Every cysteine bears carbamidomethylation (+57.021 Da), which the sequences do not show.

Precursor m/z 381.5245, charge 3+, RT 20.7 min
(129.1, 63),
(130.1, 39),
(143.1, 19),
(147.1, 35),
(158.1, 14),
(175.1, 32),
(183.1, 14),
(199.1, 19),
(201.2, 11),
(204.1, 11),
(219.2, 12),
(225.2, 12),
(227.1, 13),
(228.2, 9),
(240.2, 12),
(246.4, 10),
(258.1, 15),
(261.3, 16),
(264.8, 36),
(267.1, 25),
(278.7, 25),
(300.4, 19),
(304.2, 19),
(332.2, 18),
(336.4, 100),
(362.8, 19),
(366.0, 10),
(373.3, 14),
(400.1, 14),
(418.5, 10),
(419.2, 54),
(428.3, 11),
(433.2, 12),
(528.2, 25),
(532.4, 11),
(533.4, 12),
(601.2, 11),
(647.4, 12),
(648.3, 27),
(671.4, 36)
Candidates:
1) RFDHDVPEK	99%
Modified residues: none
Chemical formula: C50H75N15O16
Precursor error: +0.0 ppm
Share of listed intensity explained: 43%
Backbone bonds with an ion: 6 of 8
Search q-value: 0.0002
Protein: Fatty acid synthase (MSMEI_4637, I7GCU8)
Protein positions: 3059-3067
What each peak is: a1 or y1-H2O = 129.1, y1 = 147.1, y2-H2O = 258.1, b4++ = 278.7, b2 = 304.2, b5++ = 336.4, y6++ = 362.8, y3 = 373.3, b3 = 419.2, b5 = 671.4

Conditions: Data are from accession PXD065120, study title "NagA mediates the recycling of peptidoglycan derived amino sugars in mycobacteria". Species of origin: Mycolicibacterium smegmatis. The sample: material: whole cells; medium: Middlebrook 7H9; time: mid-exponential phase (OD600 0.8); genotype: nagA deletion mutant. The digesting enzyme was trypsin. Tandem mass spectra were obtained on Orbitrap Fusion. Fragments were measured at unit resolution, so match them within 0.5 m/z.